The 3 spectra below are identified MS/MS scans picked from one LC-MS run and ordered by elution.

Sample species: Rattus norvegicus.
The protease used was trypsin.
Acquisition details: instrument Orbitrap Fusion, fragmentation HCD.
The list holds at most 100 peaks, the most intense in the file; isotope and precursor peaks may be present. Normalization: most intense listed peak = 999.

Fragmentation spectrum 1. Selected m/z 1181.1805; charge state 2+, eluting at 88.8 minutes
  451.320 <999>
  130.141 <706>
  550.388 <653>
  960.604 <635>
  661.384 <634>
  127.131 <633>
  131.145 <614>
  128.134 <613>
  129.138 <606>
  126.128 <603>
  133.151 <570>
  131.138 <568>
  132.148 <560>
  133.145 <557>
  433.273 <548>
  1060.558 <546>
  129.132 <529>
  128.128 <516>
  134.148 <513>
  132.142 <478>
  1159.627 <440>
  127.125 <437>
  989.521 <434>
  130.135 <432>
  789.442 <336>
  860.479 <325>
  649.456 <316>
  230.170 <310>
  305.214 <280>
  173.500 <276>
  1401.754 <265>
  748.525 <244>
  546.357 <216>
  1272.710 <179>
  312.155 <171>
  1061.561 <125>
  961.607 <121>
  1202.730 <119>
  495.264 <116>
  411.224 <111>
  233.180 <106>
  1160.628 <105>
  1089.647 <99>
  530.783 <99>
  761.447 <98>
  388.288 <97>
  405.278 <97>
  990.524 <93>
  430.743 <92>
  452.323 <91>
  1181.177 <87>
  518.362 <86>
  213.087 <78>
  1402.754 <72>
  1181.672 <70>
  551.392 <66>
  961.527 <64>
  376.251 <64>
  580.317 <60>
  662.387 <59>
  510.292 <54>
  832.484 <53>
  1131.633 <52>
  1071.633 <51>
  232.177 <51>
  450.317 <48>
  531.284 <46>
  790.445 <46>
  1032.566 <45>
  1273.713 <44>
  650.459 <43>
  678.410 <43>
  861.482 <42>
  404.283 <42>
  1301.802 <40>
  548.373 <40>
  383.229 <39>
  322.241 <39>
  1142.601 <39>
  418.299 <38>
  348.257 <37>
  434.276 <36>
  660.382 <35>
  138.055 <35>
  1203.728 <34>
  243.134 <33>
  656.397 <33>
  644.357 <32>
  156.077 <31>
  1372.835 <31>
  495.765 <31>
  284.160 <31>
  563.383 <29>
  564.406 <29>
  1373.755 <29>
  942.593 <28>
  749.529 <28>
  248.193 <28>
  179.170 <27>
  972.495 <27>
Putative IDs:
- [+304.2071]-QLDQAEAVLEPDVVVK[+304.2071] (firm, 99%)
Chemical formula: C93[13C]14H179N21[15N]4O33
Calculated mass: 2360.3448 Da
Explained peaks: 126.128 (reporter ion) | 127.125 (reporter ion) | 127.131 (reporter ion) | 128.128 (reporter ion) | 128.134 (reporter ion) | 129.132 (reporter ion) | 129.138 (reporter ion) | 130.135 (reporter ion) | 130.141 (reporter ion) | 131.138 (reporter ion) | 131.145 (reporter ion) | 132.142 (reporter ion) | 132.148 (reporter ion) | 133.145 (reporter ion) | 133.151 (reporter ion) | 134.148 (reporter ion) | 213.087 (int. PD) | 243.134 (int. LE) | 305.214 (tag ion) | 312.155 (int. PDV) | 405.278 (a1) | 411.224 (int. PDVV) | 433.273 (b1) | 434.276 (b1 13C) | 451.320 (y1) | 452.323 (y1 13C) | 510.292 (int. PDVVV) | 518.362 (a2) | 546.357 (b2) | 550.388 (y2) | 551.392 (y2 13C) | 644.357 (b3-NH3) | 649.456 (y3) | 650.459 (y3 13C) | 661.384 (b3) | 662.387 (b3 13C) | 678.410 (y10-NH3++) | 748.525 (y4) | 749.529 (y4 13C) | 761.447 (a4) | 789.442 (b4) | 790.445 (b4 13C) | 832.484 (a5) | 860.479 (b5) | 861.482 (b5 13C) | 942.593 (y6-H2O) | 960.604 (y6) | 961.527 (a6) | 961.607 (y6 13C) | 972.495 (b6-NH3) | 989.521 (b6) | 990.524 (b6 13C) | 1032.566 (a7) | 1060.558 (b7) | 1061.561 (b7 13C) | 1071.633 (y7-H2O) | 1089.647 (y7) | 1131.633 (a8) | 1142.601 (b8-NH3) | 1159.627 (b8) | 1160.628 (b8 13C) | 1181.177 (parent++) | 1181.672 (parent++ 13C) | 1202.730 (y8) | 1203.728 (y8 13C) | 1272.710 (b9) | 1273.713 (b9 13C) | 1301.802 (y9) | 1372.835 (y10) | 1373.755 (a10) | 1401.754 (b10) | 1402.754 (b10 13C)

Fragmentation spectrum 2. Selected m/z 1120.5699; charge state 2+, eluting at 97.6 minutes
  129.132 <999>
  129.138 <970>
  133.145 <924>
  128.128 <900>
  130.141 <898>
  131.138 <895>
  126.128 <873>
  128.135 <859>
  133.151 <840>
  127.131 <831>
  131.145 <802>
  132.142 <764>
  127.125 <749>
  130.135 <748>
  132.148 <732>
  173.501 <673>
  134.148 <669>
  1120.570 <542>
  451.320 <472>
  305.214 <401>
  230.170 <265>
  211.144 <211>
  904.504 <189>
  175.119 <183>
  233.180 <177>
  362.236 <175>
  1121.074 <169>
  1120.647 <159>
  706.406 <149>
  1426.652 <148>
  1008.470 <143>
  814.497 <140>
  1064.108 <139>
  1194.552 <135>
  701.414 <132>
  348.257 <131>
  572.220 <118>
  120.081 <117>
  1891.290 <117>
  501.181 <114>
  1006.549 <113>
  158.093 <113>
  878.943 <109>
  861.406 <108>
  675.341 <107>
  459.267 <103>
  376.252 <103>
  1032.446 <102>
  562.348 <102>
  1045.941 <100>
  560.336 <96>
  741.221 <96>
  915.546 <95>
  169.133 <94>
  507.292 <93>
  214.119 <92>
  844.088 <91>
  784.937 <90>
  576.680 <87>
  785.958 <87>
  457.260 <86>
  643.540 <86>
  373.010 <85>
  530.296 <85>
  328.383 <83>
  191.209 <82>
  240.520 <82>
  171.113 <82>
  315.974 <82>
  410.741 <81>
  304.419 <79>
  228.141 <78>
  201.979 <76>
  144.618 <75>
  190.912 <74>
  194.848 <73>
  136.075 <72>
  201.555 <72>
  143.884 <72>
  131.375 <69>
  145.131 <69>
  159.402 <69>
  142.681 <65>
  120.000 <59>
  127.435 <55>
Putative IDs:
- [+304.2071]-GPELLTMWFGESEANVR (firm, 99%)
Chemical formula: C94[13C]7H155N23[15N]2O30S
Calculated mass: 2239.1268 Da
Protein's organism: Rattus norvegicus
Explained peaks: 120.081 (F immonium) | 126.128 (reporter ion) | 127.125 (reporter ion) | 127.131 (reporter ion) | 128.128 (reporter ion) | 128.135 (reporter ion) | 129.132 (reporter ion) | 129.138 (reporter ion) | 130.135 (reporter ion) | 130.141 (reporter ion) | 131.138 (reporter ion) | 131.145 (reporter ion) | 132.142 (reporter ion) | 132.148 (reporter ion) | 133.145 (reporter ion) | 133.151 (reporter ion) | 134.148 (reporter ion) | 158.093 (y1-NH3) | 175.119 (y1) | 305.214 (tag ion) | 362.236 (b1) | 459.267 (y4) | 560.336 (a3) | 675.341 (y6) | 701.414 (b4) | 814.497 (b5) | 861.406 (y8) | 915.546 (b6) | 1008.470 (y9) | 1120.570 (parent++) | 1121.074 (parent++ 13C) | 1194.552 (y10) | 1426.652 (y12)

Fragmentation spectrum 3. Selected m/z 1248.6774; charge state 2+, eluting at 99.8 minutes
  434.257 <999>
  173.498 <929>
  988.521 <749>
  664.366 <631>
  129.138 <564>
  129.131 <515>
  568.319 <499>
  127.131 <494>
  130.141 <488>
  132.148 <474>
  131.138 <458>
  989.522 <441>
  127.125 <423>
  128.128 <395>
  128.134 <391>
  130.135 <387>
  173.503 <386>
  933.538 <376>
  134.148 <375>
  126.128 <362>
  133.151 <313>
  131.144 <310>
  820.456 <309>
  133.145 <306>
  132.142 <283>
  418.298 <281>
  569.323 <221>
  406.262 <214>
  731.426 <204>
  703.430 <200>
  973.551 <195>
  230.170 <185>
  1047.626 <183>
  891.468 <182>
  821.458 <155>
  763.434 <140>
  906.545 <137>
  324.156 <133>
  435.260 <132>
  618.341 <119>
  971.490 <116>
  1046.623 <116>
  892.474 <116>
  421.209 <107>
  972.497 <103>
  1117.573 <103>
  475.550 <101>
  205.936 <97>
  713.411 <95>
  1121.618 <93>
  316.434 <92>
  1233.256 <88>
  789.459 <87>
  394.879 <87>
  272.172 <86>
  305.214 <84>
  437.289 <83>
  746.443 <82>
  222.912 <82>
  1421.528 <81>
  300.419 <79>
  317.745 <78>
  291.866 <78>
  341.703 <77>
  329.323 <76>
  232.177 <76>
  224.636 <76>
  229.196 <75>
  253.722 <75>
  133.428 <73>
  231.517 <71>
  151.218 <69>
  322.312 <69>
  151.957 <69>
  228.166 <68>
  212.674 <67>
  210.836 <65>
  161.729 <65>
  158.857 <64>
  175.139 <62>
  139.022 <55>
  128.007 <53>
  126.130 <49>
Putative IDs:
- [+304.2071]-EPSLLEFFLQPPPEPGAAPR (good, 90%)
Chemical formula: C111[13C]7H179N25[15N]2O32
Calculated mass: 2495.3385 Da
Protein's organism: Rattus norvegicus
Explained peaks: 126.128 (reporter ion) | 126.130 (reporter ion) | 127.125 (reporter ion) | 127.131 (reporter ion) | 128.128 (reporter ion) | 128.134 (reporter ion) | 129.131 (reporter ion) | 129.138 (reporter ion) | 130.135 (reporter ion) | 130.141 (reporter ion) | 131.138 (reporter ion) | 131.144 (reporter ion) | 132.142 (reporter ion) | 132.148 (reporter ion) | 133.145 (reporter ion) | 133.151 (reporter ion) | 134.148 (reporter ion) | 272.172 (y2) | 305.214 (tag ion) | 324.156 (int. PPE) | 406.262 (a1) | 421.209 (int. PPPE) | 434.257 (b1) | 435.260 (b1 13C) | 568.319 (y6) | 569.323 (y6 13C) | 618.341 (b3) | 703.430 (a4) | 713.411 (b4-H2O) | 731.426 (b4) | 891.468 (y9) | 892.474 (y9 13C) | 971.490 (y10-NH3) | 972.497 (y10-NH3 13C) | 973.551 (b6) | 988.521 (y10) | 989.522 (y10 13C)